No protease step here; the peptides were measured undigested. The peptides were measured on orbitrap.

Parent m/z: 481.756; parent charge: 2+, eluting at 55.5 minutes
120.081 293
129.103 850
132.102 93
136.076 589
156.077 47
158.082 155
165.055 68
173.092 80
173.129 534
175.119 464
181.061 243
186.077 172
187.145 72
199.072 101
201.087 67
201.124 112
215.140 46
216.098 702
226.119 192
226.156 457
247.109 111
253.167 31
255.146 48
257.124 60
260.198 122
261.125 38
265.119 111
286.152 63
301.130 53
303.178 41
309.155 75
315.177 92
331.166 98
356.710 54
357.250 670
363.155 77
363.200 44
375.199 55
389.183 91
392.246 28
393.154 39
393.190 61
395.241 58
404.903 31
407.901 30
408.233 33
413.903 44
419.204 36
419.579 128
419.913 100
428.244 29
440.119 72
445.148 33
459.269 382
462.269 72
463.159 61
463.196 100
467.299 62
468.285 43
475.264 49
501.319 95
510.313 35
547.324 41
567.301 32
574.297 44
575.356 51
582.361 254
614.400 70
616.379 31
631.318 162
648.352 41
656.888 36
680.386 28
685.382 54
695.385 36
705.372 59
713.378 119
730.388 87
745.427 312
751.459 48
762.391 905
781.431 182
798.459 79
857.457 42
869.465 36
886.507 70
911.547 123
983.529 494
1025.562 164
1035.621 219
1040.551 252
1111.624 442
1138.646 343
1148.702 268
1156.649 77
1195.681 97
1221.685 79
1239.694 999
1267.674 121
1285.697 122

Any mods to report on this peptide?
No, nothing to report.

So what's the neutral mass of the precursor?
The m/z less the proton mass (1.00728), all multiplied by 2, is 961.497 Da.

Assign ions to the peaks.
a2 173.129
y1 175.119
b2 201.124
y3 363.200
y4 462.269
y5-NH3 631.318
y5 648.352
y6 705.372
y7 762.391

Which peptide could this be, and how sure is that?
{"TVGGWVSTR": "99%"}

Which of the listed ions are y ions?
y1, y3, y4, y5, y6 and y7.

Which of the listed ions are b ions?
b2.

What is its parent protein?
Alkyldihydroxyacetonephosphate synthase, peroxisomal (AGPS, O00116), residues 309 to 317.

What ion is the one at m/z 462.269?
m/z 462.269, ion y4, the last 4 residues (VSTR), charge 1+.